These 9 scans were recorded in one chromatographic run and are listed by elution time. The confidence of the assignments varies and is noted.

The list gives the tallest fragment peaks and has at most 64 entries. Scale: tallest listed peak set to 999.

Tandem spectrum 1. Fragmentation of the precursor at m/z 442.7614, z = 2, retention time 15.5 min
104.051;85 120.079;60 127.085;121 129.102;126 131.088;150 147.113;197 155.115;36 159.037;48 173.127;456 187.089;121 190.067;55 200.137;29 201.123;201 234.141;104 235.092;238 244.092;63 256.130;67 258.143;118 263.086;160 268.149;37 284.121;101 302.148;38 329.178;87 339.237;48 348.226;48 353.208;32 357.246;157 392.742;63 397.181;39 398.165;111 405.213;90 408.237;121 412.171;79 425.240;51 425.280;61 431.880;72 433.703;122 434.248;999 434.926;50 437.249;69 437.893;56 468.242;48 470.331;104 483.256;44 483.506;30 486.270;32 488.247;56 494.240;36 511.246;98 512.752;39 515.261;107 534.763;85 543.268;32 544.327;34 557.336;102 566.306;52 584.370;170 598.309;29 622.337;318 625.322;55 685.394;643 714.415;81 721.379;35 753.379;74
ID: K[Carbamyl]ENIPLK (65%); else [Carbamyl]-KENIPLK (20%)
The fragments leave the site open.
Measured neutral mass: 883.508 Da
Annotation (best match): 147.113 y1+ +K, 357.246 y3+ +PL, 470.331 y4+ +I, 584.370 y5+ +N, 625.322 b5+, 129.102 y1-H2O+, 339.237 y3-H2O+, 284.121 b2-NH3+, 397.181 b3-H2O+, 398.165 b3-NH3+, 511.246 b4-NH3+, 256.130 b4-NH3++, 721.379 b6-NH3+, 434.248 parent-NH3++

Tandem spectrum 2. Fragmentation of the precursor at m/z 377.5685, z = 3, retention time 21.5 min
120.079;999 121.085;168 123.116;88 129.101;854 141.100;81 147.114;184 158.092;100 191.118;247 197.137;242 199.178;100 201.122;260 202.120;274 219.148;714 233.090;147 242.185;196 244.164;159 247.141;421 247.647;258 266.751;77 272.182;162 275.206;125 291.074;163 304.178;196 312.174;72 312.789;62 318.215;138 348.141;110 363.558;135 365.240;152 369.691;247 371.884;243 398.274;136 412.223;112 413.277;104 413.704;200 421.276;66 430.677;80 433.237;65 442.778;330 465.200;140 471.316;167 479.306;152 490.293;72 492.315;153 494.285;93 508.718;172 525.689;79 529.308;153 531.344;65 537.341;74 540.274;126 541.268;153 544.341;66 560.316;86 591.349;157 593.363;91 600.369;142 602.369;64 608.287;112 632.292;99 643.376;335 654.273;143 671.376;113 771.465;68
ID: FVIKPIDK[Carbamyl]K (70%); else FVIK[Carbamyl]PIDKK (10%); else other (20%)
The fragments leave the site open.
Measured neutral mass: 1129.684 Da
Annotation (best match): 147.114 y1+ +K, 318.215 y2+ +K[Carbamyl], 433.237 y3+ +D, 643.376 y5+ +PI, 771.465 y6+ +K, 442.778 y7++ +I, 492.315 y8++ +V, 247.141 b2+ +FV, 129.101 y1-H2O+, 529.308 y4-NH3+, 219.148 a2+, 120.079 imm F

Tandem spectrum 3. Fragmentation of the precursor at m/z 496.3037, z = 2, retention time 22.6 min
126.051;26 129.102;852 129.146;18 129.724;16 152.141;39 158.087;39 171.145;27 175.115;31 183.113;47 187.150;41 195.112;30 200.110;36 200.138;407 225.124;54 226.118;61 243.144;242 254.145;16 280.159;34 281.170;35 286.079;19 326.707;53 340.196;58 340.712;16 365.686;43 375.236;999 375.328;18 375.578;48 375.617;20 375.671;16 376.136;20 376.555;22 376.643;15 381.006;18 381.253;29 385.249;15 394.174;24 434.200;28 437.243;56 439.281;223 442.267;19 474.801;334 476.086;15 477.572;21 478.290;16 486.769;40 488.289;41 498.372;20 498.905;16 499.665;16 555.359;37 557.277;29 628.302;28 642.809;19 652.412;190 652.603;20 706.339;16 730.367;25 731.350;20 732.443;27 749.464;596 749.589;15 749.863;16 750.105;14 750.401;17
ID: NKPPGLLPR (95%)
Modifications: none
Species: Homo sapiens
Measured neutral mass: 990.593 Da
Annotation: 175.115 y1+ +R, 385.249 y3+ +LP, 555.359 y5+ +GL, 652.412 y6+ +P, 326.707 y6++, 749.464 y7+ +P, 375.236 y7++, 439.281 y8++ +K, 243.144 b2+ +NK, 340.196 b3+ +P, 437.243 b4+ +P, 732.443 y7-NH3+, 226.118 b2-NH3+, 195.112 int. PP

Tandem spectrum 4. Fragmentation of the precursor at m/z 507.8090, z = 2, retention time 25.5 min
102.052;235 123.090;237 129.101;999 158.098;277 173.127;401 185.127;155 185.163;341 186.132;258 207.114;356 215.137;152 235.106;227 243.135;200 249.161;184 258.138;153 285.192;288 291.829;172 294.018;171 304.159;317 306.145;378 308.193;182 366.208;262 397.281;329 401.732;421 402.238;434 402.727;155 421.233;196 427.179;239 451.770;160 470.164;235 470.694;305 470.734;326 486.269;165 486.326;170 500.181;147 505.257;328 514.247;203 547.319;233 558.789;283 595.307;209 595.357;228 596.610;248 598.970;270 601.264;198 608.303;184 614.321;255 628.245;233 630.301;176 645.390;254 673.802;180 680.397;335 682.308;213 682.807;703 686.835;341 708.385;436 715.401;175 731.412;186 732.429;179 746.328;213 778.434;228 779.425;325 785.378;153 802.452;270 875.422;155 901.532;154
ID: IVALMKPSR (30%); else other (70%)
Measured neutral mass: 1013.603 Da
Annotation: 731.412 y6+, 366.208 y6++, 802.452 y7+ +A, 401.732 y7++, 901.532 y8+ +V, 397.281 b4+, 185.163 a2+, 402.238 y7++ isotope

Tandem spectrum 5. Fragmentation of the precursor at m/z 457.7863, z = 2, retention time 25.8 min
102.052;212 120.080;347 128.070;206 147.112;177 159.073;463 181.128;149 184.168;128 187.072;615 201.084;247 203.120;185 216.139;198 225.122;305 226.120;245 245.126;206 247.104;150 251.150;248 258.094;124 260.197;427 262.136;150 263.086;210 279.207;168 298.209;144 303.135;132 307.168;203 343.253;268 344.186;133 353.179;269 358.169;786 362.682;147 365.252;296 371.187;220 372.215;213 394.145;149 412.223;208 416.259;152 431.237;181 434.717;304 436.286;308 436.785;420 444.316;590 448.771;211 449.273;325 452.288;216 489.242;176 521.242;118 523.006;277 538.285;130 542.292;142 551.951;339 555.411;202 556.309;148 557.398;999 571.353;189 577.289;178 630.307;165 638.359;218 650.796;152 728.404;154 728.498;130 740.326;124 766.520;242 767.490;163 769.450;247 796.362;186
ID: DAK[Carbamyl]LALIK (65%); else DAK[Carbamyl]IALIK (25%)
These differ only by I and L, which have the same mass.
Measured neutral mass: 913.558 Da
Annotation (best match): 147.112 y1+ +K, 260.197 y2+ +I, 444.316 y4+ +AL, 557.398 y5+ +L, 279.207 y5++, 728.498 y6+ +K[Carbamyl], 187.072 b2+ +DA, 358.169 b3+ +K[Carbamyl], 542.292 b5+ +LA, 638.359 b6-NH3+, 449.273 parent-NH3++, 298.209 int. LAL

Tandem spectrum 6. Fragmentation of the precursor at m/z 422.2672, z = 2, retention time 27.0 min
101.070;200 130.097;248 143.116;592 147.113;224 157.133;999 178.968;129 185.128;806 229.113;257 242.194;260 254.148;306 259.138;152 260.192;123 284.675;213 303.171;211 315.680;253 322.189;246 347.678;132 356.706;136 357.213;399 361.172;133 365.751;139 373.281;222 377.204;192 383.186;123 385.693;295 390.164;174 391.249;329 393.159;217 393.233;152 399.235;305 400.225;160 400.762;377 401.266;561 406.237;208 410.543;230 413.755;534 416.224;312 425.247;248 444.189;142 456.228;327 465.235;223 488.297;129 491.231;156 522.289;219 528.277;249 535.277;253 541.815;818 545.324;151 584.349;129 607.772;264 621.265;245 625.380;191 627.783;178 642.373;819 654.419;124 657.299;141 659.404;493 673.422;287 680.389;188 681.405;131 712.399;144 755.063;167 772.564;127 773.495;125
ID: ALK[Carbamyl]DLLK (90%)
Modifications: carbamylation on K3
Measured neutral mass: 842.520 Da
Annotation: 147.113 y1+ +K, 260.192 y2+ +L, 373.281 y3+ +L, 659.404 y5+ +K[Carbamyl]D, 185.128 b2+ +AL, 584.349 b5+ +K[Carbamyl]DL, 642.373 y5-NH3+, 680.389 b6-NH3+, 157.133 a2+, 413.755 parent-NH3++

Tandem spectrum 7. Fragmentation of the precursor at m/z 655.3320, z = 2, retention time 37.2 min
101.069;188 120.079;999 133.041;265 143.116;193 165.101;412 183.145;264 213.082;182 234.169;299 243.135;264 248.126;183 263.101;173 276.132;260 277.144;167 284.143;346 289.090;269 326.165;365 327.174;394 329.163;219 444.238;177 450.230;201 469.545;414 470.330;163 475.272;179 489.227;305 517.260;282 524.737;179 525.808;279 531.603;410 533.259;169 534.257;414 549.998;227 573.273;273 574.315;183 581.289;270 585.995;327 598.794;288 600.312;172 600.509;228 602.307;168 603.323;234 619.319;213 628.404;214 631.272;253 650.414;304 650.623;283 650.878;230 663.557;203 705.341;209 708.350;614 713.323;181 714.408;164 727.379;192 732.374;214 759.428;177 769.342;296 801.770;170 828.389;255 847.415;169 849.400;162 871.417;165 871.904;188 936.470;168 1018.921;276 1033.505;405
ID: LPDLYPFGTMR (35%); else other (65%)
Measured neutral mass: 1308.649 Da
Annotation: 708.350 y6+, 871.417 y7+ +Y, 598.794 y10++ +PDL, 326.165 b3+ +LPD, 602.307 b5+ +LY, 120.079 imm F

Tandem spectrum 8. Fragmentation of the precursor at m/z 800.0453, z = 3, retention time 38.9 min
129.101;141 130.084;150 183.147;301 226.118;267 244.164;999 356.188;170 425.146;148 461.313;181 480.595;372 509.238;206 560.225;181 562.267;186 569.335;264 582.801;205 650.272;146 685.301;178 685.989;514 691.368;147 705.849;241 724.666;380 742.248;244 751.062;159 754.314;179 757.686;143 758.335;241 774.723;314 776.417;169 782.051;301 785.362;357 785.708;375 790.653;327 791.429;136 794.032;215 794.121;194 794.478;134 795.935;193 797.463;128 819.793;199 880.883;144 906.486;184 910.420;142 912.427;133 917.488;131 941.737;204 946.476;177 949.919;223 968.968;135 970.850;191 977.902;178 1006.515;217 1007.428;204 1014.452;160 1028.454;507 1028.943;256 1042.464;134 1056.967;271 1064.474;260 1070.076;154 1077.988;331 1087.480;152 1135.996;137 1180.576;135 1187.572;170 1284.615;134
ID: none found
Measured neutral mass: 2397.114 Da

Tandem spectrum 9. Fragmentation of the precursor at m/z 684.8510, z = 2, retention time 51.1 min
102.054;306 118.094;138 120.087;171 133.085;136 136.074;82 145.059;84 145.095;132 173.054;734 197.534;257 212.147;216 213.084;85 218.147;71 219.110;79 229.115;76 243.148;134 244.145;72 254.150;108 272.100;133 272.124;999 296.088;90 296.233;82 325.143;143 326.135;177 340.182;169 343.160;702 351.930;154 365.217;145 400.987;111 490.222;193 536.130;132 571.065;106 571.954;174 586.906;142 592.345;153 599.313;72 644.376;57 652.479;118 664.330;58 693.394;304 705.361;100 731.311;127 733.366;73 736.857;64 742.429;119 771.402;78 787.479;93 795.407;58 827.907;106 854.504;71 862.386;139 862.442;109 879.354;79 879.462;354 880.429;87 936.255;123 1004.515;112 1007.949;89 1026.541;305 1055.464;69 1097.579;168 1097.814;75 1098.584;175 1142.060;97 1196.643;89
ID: [Carbamyl]-EVAFWTNLFAK (90%)
Modifications: carbamylation on the N-terminus
Species: Homo sapiens
Measured neutral mass: 1367.687 Da
Annotation: 218.147 y2+ +AK, 365.217 y3+ +F, 592.345 y5+ +NL, 693.394 y6+ +T, 879.462 y7+ +W, 1026.541 y8+ +F, 1097.579 y9+ +A, 1196.643 y10+ +V, 173.054 b1+ +[Carbamyl]-E, 272.124 b2+ +V, 343.160 b3+ +A, 490.222 b4+ +F, 862.442 y7-NH3+, 145.059 a1+, 219.110 int. AF, 102.054 imm E, 1098.584 y9+ isotope

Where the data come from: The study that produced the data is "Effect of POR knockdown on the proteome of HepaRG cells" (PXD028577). The sample comes from Homo sapiens. Recorded for this sample: strain: HepaRG; material: differentiated HepaRG cells. Proteins were subjected to digestion with trypsin. Data were collected on 6550 iFunnel Q-TOF LC/MS.